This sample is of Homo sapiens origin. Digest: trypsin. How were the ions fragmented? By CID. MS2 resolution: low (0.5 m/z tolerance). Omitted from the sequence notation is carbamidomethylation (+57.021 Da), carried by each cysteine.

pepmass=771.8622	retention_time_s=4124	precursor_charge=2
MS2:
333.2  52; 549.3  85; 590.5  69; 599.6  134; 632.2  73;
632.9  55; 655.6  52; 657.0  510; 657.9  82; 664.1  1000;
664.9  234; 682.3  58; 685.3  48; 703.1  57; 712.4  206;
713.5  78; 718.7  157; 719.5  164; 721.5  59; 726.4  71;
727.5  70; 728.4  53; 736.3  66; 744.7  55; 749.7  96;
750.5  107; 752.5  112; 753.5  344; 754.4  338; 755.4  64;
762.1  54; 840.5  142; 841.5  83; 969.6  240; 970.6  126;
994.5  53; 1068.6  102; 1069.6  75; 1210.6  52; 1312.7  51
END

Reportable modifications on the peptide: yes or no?
Modifications to report: none.

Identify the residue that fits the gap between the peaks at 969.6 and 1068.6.
The residue mass of valine (V) is 99.1, which matches the gap of 99.0.

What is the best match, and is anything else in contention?
TEDEVEKYSESVK
Certainty: 0.99

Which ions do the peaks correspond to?
y3	333.2
y5	549.3
y6	712.4
y7	840.5
y8	969.6
y9	1068.6
y10^2	599.6
y11	1312.7
y11^2	657.0
y12^2	721.5
b8	994.5
b10	1210.6
b6-H2O	685.3
y6 13C	713.5
y7 13C	841.5
y8 13C	970.6
y9 13C	1069.6

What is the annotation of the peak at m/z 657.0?
m/z 657.0, ion y11^2, the last 11 residues (DEVEKYSESVK), charge 2+.

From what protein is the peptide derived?
Tropomyosin beta chain (TPM2, P07951), residues 53 to 65.

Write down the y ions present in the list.
y3, y5, y6, y7, y8, y9, y10, y11 and y12.

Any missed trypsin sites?
Yes, 1; the enzyme did not cut after K7.